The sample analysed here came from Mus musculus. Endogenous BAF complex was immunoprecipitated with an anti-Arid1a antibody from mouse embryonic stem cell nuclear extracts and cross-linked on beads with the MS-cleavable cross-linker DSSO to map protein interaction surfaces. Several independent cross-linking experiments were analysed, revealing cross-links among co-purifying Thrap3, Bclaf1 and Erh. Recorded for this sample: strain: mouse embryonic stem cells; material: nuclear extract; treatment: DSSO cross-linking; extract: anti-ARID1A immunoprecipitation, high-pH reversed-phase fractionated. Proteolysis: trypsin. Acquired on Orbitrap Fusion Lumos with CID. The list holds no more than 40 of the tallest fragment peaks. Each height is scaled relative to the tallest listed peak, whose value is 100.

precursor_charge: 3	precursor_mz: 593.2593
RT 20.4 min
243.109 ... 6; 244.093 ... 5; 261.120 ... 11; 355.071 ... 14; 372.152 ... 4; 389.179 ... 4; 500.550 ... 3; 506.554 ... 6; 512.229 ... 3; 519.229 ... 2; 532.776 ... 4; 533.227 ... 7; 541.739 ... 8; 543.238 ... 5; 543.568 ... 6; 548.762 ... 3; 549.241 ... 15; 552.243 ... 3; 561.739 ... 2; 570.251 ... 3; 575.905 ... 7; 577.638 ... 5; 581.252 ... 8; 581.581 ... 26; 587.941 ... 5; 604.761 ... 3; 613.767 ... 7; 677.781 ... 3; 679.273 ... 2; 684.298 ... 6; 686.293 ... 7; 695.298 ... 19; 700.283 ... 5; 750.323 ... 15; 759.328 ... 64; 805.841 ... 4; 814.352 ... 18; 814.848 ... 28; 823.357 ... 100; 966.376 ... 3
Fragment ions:
823.357 b16 2+
759.328 b15 2+
814.848 b16-NH3 2+
695.298 b14 2+
814.352 b16-H2O 2+
750.323 b15-H2O 2+
261.120 y2
541.739 b11 2+
613.767 b13 2+
533.227 b11-NH3 2+
686.293 b14-H2O 2+
243.109 y2-H2O
244.093 y2-NH3
389.179 y3
372.152 y3-NH3
604.761 b13-H2O 2+
570.251 b12 2+
966.376 b10-NH3
552.243 y4
561.739 b12-NH3 2+
679.273 y6-NH3
Possible identities:
* QPSGGQM(ox)HSGVGSYQQN	moderate, 70%
* QPSGGQMH(ox)SGVGSYQQN	very low, 15%
From protein: AT-rich interactive domain-containing protein 1A (Arid1a, A2BH40) | Organism: Mus musculus